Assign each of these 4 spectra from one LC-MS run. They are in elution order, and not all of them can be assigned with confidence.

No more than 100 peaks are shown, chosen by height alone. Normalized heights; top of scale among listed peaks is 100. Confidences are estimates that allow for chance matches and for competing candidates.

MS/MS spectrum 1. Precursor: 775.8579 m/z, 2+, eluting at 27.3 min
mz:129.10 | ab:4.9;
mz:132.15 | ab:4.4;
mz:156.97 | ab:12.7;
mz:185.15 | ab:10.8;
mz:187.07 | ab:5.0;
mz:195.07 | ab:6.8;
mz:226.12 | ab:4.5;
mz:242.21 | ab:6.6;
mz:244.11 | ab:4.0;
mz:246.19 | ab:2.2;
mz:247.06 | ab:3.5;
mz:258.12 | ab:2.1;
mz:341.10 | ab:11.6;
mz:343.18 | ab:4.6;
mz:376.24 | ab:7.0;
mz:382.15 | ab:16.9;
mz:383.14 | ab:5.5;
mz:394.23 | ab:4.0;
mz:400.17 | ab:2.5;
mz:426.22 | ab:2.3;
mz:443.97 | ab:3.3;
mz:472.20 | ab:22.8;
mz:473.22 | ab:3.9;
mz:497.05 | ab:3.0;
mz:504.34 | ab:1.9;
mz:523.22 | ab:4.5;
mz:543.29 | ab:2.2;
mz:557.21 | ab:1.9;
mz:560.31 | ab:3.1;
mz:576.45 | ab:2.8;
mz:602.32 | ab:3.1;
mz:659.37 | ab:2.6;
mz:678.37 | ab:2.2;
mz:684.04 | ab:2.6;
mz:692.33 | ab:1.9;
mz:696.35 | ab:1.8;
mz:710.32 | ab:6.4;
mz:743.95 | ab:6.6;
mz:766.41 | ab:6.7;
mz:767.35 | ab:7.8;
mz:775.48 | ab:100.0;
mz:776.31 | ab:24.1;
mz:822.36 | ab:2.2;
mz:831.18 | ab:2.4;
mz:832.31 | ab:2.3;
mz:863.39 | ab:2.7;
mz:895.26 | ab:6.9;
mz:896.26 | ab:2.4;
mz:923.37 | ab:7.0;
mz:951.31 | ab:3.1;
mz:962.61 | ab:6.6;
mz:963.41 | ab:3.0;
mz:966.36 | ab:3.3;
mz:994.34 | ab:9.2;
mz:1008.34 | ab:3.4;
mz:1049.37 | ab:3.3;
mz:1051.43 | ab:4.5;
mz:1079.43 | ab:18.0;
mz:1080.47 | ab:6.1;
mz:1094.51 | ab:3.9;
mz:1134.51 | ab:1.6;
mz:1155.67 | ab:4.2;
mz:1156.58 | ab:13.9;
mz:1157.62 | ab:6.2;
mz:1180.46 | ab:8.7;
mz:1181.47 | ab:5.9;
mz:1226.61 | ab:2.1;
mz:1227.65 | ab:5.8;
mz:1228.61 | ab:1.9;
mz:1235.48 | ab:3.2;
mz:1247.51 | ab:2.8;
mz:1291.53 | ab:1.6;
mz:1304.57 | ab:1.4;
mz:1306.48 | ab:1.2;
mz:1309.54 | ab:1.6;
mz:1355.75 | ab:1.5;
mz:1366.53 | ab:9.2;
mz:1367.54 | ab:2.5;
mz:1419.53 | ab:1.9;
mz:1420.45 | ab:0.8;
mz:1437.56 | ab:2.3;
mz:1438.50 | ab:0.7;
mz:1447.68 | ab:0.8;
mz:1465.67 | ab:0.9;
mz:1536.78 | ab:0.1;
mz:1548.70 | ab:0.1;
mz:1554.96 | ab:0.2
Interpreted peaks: y1 = 132.15; y2 = 247.06; y5 = 472.20; y6 = 543.29; y10 = 923.37; y11 = 994.34; y13 = 1180.46; y14 = 1309.54; y15 = 1366.53; y15^2+ = 684.04; y16 = 1437.56; b2 = 185.15; b3 = 242.21; b6 = 557.21; b10 = 951.31; b11 = 1008.34; b12 = 1079.43; b14 = 1247.51; b15 = 1304.57; b16 = 1419.53; y14-18 = 1291.53; a2 = 156.97; a4 = 343.18; a5 = 400.17; a12 = 1051.43; y5 13C = 473.22; b12 13C = 1080.47; y13 13C = 1181.47; y15 13C = 1367.54; b16 13C = 1420.45; y16 13C = 1438.50
Interpretation: LAGEGEAGEHGAPAGDL [98%]
Formula: C64H99N19O26
Monoisotopic mass: 1549.7009 Da
Bonds covered: 12 of 16
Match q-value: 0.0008
Neutral mass: 1549.701 Da

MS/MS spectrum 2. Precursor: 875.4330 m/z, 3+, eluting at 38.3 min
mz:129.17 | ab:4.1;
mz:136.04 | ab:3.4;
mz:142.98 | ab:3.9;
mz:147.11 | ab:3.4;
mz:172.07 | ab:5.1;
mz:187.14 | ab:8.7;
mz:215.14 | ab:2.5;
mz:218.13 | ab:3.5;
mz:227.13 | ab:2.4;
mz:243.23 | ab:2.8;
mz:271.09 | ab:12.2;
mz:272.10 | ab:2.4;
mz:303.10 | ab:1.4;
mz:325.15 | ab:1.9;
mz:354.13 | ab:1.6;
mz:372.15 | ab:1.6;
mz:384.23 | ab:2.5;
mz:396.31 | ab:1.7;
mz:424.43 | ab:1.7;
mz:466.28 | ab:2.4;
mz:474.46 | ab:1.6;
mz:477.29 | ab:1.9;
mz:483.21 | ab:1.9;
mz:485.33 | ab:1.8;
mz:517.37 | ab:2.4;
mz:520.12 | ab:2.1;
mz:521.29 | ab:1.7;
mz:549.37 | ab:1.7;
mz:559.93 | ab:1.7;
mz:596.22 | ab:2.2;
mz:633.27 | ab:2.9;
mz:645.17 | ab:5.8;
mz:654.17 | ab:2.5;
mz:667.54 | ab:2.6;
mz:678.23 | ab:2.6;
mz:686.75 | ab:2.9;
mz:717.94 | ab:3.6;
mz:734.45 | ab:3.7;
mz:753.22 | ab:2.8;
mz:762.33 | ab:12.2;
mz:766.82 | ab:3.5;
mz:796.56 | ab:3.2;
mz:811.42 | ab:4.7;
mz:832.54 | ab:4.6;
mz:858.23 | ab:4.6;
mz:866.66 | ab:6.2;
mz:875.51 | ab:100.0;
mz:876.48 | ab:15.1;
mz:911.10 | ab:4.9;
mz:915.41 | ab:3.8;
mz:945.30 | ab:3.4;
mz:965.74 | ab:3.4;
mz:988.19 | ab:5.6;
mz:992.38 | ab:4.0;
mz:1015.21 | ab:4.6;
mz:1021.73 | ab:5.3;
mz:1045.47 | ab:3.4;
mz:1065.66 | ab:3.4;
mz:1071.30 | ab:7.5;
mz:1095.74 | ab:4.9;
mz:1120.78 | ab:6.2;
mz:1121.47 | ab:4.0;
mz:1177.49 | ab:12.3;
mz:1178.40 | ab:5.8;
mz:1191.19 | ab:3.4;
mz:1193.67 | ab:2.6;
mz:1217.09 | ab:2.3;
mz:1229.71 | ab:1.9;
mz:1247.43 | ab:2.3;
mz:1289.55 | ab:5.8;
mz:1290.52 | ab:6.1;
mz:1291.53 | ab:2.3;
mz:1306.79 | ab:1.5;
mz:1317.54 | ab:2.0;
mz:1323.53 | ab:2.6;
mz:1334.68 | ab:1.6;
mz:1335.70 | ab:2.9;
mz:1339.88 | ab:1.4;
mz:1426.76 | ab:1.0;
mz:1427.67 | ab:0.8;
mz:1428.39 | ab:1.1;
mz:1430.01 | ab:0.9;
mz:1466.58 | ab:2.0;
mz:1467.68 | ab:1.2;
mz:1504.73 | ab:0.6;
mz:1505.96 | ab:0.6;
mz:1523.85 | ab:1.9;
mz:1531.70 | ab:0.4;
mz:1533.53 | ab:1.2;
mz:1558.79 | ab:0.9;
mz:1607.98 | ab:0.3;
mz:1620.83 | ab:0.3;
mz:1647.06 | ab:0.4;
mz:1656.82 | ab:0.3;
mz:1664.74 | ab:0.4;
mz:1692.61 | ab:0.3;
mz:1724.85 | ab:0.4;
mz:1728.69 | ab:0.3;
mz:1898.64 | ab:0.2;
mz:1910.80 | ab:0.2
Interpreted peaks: y1 = 147.11; y4 = 517.37; y8 = 1045.47; y10 = 1289.55; y17^2+ = 1021.73; y18^2+ = 1071.30; y19^2+ = 1120.78; y20^2+ = 1177.49; b2 = 172.07; b3 = 271.09; b4 = 384.23; b5 = 483.21; b13 = 1334.68; y1-18 = 129.17; b5-17 = 466.28; a3 = 243.23; immonium Y = 136.04
Interpretation: NGVIVVGHRESSVPFSYYDNQQK picked at isotope +1 [25%]; else NGVIVVGHR(+0.98)ESSVPFSYYDNQQK [25%]; else NGVIVVGHRESSVPFSYYDNQQ(+0.98)K [15%]
Neutral mass: 2623.277 Da (M+1 peak)

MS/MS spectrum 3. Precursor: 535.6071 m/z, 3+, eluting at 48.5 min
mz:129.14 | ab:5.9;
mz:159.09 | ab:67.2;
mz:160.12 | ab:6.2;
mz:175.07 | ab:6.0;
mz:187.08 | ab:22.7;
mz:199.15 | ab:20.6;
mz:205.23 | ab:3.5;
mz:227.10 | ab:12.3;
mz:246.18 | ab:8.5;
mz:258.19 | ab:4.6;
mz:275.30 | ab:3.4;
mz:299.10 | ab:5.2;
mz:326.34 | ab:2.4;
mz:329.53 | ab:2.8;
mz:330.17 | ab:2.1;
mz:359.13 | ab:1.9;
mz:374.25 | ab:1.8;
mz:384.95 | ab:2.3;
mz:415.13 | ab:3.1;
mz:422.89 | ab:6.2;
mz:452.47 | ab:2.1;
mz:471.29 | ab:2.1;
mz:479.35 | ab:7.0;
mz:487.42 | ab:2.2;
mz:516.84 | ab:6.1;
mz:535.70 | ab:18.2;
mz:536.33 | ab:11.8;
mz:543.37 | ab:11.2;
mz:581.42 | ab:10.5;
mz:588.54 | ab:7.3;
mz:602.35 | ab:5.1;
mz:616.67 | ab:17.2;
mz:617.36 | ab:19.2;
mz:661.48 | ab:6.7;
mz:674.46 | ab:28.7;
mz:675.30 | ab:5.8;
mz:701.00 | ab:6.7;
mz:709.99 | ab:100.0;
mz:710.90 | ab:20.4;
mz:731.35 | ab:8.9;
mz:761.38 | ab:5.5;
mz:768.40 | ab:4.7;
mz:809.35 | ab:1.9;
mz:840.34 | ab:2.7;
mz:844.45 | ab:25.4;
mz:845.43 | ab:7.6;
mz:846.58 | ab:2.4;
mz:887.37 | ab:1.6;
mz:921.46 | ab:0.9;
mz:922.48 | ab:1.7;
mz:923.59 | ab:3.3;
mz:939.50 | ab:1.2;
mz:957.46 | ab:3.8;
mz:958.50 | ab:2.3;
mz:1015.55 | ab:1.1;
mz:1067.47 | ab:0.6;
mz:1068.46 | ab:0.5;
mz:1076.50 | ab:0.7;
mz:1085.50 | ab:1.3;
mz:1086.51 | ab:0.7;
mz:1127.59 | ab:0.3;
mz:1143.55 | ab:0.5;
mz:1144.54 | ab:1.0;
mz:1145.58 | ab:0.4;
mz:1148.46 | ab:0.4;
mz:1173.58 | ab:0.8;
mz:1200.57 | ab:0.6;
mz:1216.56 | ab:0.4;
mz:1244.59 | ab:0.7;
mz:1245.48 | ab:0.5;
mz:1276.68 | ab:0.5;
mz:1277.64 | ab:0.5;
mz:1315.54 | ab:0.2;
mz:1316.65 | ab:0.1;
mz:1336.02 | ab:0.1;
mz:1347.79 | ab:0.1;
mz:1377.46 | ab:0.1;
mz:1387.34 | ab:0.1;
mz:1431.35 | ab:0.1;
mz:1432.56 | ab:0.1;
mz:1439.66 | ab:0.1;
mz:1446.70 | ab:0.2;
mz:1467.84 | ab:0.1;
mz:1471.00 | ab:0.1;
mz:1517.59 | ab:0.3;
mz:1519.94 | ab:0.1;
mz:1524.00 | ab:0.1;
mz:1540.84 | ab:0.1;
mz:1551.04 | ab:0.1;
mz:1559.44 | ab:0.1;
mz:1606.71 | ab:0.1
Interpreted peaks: y1 = 175.07; y8^2+ = 516.84; y9^2+ = 581.42; y10^2+ = 616.67; y11^2+ = 674.46; y12^2+ = 709.99; b2 = 187.08; b10-18^2+ = 543.37; a2 = 159.09
Interpretation: SVAN(+0.98)AEQMDRLLTR [90%]
Formula: C65H113N21O24S
Monoisotopic mass: 1603.7988 Da
Bonds covered: 6 of 13
Neutral mass: 1603.799 Da

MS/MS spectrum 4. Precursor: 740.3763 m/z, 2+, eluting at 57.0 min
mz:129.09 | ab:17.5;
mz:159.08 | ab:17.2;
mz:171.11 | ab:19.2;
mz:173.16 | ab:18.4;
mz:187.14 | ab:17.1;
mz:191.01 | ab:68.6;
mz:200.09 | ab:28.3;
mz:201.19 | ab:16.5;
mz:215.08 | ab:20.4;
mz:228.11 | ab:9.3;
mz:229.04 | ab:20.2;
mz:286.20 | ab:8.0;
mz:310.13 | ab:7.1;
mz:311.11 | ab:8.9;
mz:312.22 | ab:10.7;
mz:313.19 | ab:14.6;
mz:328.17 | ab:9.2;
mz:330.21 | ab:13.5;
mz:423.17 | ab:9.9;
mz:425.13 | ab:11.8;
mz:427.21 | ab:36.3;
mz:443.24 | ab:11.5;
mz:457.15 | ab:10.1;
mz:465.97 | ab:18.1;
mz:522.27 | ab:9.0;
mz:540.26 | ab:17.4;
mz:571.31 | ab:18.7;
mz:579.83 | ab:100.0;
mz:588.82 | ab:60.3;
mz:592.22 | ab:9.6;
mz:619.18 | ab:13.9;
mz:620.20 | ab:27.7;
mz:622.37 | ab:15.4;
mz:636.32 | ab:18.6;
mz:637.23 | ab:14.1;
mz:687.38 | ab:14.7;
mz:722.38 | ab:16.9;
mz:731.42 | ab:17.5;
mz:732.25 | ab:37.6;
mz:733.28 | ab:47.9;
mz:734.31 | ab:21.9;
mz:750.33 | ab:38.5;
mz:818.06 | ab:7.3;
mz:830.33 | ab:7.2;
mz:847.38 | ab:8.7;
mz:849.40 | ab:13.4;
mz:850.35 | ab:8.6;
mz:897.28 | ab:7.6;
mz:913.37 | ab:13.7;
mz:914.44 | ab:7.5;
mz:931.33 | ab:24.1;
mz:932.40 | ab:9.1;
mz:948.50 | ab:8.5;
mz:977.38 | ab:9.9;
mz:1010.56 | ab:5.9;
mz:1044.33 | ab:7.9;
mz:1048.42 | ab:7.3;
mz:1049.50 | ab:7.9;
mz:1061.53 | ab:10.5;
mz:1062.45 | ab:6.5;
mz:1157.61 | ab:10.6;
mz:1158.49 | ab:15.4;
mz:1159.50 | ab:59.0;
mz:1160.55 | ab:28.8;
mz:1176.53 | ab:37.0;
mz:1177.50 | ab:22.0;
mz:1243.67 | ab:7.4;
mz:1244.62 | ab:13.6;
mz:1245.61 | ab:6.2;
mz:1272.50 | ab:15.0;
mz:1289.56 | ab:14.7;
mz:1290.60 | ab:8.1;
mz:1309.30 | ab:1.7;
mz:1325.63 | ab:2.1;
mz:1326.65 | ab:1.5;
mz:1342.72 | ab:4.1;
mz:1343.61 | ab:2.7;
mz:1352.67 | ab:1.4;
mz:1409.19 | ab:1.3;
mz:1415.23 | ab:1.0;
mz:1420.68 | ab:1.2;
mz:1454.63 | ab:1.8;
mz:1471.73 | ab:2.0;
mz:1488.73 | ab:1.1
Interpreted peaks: y2 = 191.01; b2 = 200.09; b3 = 328.17; b4 = 443.24; b7 = 750.33; b8 = 847.38; b9 = 948.50; b10 = 1061.53; b11 = 1176.53; b11^2+ = 588.82; b12 = 1289.56; y2-18 = 173.16; y3-18 = 286.20; b3-18 = 310.13; b3-17 = 311.11; b4-18 = 425.13; b6-18 = 619.18; b6-17 = 620.20; b7-17 = 733.28; b8-17 = 830.33; b9-17 = 931.33; b10-17 = 1044.33; b11-18 = 1158.49; b11-17 = 1159.50; b12-17 = 1272.50; a7 = 722.38; p-18^2+ = 731.42; b7-17 13C = 734.31; b9-17 13C = 932.40; b10 13C = 1062.45; b11-17 13C = 1160.55; b11 13C = 1177.50; b12 13C = 1290.60
Interpretation: QAQDGHLPTLDLTA [99%]
Formula: C63H102N18O23
Monoisotopic mass: 1478.7365 Da
Bonds covered: 9 of 13
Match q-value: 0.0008
Neutral mass: 1478.738 Da

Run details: The peptides come from proteins digested with trypsin. Instrument used: Orbitrap Fusion. Fragmentation used: HCD. MS2 resolution: low (0.5 m/z tolerance).